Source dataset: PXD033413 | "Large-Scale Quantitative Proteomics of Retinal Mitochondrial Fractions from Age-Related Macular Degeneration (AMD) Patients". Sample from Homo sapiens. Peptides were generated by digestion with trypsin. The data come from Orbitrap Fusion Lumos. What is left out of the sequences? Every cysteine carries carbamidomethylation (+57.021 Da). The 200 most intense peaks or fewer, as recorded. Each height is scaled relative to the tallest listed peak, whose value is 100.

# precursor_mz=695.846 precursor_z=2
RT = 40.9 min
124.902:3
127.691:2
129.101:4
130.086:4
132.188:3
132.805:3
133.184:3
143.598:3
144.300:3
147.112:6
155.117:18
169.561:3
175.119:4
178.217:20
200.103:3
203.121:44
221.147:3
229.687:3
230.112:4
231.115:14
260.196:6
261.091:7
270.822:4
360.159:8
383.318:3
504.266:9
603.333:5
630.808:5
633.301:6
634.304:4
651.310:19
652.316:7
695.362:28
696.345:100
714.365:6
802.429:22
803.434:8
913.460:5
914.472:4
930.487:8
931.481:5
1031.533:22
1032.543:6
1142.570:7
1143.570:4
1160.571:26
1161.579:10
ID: VMETQAQVDELK, probability 99%
Elemental formula: C58H99N15O22S
Backbone bonds with an ion: 8 of 11
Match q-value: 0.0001
Protein: Vesicle-associated membrane protein 7 (VAMP7, P51809)
Location: 126-137
Protein's organism: Homo sapiens
Stretches of unproven order: V1-M2, A6-Q7, D9-E10
Ion assignments:
147.112: y1
260.196: y2
504.266: y4
603.333: y5
802.429: y7
930.487: y8
1031.533: y9
1160.571: y10
231.115: b2
360.159: b3
129.101: y1-H2O
130.086: y1-NH3
714.365: y6-NH3
913.460: y8-NH3
1142.570: y10-H2O
203.121: a2
200.103: internal QA
230.112: internal TQ
261.091: internal ME
803.434: y7 13C
1032.543: y9 13C
1143.570: y10-H2O 13C
1161.579: y10 13C